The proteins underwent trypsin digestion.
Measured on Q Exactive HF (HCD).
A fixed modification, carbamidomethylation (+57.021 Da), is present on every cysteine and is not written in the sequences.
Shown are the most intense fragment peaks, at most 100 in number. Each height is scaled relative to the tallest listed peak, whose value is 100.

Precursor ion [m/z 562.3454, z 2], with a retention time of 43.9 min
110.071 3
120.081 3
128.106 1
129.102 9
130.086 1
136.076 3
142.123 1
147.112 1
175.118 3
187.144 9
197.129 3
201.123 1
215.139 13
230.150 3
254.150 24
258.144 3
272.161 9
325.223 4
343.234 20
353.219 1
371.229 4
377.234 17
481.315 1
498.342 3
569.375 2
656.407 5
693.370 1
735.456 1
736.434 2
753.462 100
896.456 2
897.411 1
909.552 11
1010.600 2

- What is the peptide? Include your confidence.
  LTGVPSAPLLR
Certainty: 99%

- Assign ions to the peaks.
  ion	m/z
y1	175.118
a2	187.144
b2-18	197.129
b2	215.139
b3-18	254.150
internal-TGV	258.144
b3	272.161
a4	343.234
b4-18	353.219
b4	371.229
y7^2	377.234
y4-17	481.315
y4	498.342
y5	569.375
y6	656.407
y7-18	735.456
y7-17	736.434
y7	753.462
y9	909.552
y10	1010.600